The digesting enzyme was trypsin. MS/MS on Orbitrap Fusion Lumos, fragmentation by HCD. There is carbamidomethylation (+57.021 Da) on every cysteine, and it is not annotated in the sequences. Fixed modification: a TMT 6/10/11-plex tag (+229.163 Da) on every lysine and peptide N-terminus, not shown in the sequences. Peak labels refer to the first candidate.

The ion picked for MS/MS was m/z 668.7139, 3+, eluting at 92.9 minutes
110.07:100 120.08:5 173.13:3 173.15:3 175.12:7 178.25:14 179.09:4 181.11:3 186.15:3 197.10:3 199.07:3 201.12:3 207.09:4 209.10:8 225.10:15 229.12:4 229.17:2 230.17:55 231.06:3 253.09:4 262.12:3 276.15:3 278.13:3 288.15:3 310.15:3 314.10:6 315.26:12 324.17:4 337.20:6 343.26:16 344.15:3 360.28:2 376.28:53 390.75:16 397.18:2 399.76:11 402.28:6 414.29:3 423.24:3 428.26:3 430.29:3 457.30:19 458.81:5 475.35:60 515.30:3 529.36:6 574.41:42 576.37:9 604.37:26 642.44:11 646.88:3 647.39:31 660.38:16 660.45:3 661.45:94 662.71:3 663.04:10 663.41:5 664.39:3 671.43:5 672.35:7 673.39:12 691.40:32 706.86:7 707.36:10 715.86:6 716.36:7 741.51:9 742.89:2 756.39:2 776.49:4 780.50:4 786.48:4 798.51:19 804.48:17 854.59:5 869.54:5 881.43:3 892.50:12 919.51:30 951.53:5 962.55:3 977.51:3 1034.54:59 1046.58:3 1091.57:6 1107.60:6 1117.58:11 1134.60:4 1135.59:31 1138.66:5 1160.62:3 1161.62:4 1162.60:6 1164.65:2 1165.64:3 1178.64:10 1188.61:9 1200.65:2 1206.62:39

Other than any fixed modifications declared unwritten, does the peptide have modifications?
None.

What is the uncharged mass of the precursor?
Result 2003.120 Da; calc: (m/z − 1.00728) × 3.

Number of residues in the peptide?
A total of 14 residues.

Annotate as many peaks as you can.
y1: 376.28
y2: 475.35
y3: 574.41
y4: 661.45
y5: 798.51
y5²⁺: 399.76
y6: 869.54
y9: 1200.65
b1: 343.26
b2: 457.30
b3: 604.37
b4: 691.40
b5: 804.48
b6: 919.51
b7: 1034.54
b8: 1135.59
b9: 1206.62
b10²⁺: 672.35
b11²⁺: 715.86
y5-H2O: 780.50
y5-H2O²⁺: 390.75
b4-H2O: 673.39
b5-H2O: 786.48
b8-H2O: 1117.58
b9-H2O: 1188.61
b11-H2O²⁺: 706.86
b12-H2O²⁺: 756.39
a1: 315.26
a3: 576.37
a4: 663.41
a5: 776.49
a8: 1107.60
a9: 1178.64
prec-H2O³⁺: 662.71
prec-NH3³⁺: 663.04
internal SL-CO: 173.13
internal AH-CO: 181.11
internal HS-CO: 197.10
internal SL: 201.12
internal HS-H2O: 207.09
internal AH: 209.10
internal HS: 225.10
internal LD: 229.12
internal DD: 231.06
internal NF: 262.12
internal TAH: 310.15
internal HSV: 324.17
internal LDD: 344.15
internal TAHS: 397.18
internal HSVV: 423.24
imm(H): 110.07
imm(F): 120.08
whole tag: 230.17
b11-H2O²⁺ 13C: 707.36
b11²⁺ 13C: 716.36

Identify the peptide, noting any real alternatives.
LNFSLDDTAHSVVK, confident

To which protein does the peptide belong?
Glycolate oxidase iron-sulfur subunit (Dhaf_4384, B8FVI7), residues 180 to 193.